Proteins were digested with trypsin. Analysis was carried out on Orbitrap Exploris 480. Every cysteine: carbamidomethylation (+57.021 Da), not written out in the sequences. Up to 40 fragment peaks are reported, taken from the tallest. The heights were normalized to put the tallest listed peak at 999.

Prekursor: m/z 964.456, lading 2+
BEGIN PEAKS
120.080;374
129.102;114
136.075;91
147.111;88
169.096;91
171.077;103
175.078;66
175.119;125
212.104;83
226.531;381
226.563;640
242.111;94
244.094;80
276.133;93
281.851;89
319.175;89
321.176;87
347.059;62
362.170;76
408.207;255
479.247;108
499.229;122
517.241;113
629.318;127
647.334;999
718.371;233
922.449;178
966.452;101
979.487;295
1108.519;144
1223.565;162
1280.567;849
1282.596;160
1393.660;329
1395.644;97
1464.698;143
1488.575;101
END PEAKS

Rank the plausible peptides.
#1 AGFSTALGDEGGFAPAASSSK - 99%

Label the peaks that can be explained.
| m/z | ion |
|---|---|
| 647.334 | y(7) |
| 1280.567 | y(14) |
| 120.080 | imm. F |
| 1393.660 | y(15) |
| 979.487 | y(11) |
| 408.207 | y(4) |
| 718.371 | y(8) |
| 922.449 | y(10) |
| 1223.565 | y(13) |
| 1108.519 | y(12) |
| 1464.698 | y(16) |
| 629.318 | y(7)-H2O |
| 129.102 | y(1)-H2O |
| 517.241 | b(6)-H2O |
| 479.247 | y(5) |
| 276.133 | b(3) |
| 169.096 | internal AP |
| 147.111 | y(1) |
| 321.176 | y(3) |
| 244.094 | internal EGG |

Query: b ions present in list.
b3.